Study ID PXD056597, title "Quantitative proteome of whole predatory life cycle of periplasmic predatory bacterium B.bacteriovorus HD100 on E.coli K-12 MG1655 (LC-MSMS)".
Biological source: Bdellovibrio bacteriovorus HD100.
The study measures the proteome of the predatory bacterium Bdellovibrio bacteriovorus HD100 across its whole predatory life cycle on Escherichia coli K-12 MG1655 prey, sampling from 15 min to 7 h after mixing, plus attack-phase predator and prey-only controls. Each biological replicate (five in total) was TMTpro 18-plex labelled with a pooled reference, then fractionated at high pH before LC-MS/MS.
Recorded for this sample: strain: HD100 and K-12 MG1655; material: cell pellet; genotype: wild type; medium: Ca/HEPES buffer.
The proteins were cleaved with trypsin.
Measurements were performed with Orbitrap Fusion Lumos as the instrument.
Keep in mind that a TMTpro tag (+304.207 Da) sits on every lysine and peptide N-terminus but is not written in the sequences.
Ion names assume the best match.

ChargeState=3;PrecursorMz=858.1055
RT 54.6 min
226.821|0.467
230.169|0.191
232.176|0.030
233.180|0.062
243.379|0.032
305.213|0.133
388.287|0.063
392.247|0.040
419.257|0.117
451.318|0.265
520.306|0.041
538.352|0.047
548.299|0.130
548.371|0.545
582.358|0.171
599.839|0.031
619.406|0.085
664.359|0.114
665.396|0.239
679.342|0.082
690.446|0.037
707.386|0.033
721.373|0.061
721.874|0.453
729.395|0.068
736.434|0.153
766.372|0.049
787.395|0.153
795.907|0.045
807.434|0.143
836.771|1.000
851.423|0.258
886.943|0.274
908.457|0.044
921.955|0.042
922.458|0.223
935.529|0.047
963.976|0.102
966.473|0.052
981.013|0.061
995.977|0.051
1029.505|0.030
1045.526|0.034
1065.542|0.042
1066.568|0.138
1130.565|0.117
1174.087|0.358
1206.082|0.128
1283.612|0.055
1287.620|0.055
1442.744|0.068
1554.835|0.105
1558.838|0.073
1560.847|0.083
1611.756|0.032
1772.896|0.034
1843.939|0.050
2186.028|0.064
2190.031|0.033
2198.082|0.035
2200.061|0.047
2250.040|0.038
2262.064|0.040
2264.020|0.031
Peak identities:
mz,ion
305.21,cleaved tag
419.26,b1
451.32,y1
520.31,a2
548.30,b2
582.36,y2
599.84,b5++
664.36,b6++
665.40,y3-CH4SO
679.34,b3
721.87,b7++
729.40,y3
736.43,y4-CH4SO
766.37,b4
787.40,b8++
836.77,precursor-CH4SO+++
851.42,b9++
886.94,b10++
922.46,b11++
935.53,y6-CH4SO
995.98,b12++
1066.57,y7-CH4SO
1130.57,y7
1442.74,b7
Peptide: NEMSKEDMQAAM[Oxidation]MK, probability 99%
Molecular formula: C88[13C]21H185N21[15N]6O34S4; Calculated mass: 2571.2987 Da; Bond coverage: 13 of 13; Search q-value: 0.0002; Species: Bdellovibrio bacteriovorus; Observed mass: 2571.295 Da